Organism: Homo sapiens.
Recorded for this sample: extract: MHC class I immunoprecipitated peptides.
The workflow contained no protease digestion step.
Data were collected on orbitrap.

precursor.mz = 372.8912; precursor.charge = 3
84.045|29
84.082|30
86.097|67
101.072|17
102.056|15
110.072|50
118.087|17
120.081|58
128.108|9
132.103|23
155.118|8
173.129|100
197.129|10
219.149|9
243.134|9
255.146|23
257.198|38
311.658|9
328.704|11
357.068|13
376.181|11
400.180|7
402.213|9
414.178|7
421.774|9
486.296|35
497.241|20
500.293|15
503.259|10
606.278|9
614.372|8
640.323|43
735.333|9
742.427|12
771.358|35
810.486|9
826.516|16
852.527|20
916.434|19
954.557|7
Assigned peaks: imm E-H2O 84.045, imm L/I 86.097, imm E 102.056, y_1 118.087, b_5(2+) 328.704, b_4 500.293, b_7-H2O 852.527
Top candidate: RMLVRLTEV
Estimated probability: 90%
Mass error: +2.9 ppm; Intensity explained: 20%; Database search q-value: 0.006; Observed mass: 1115.652 Da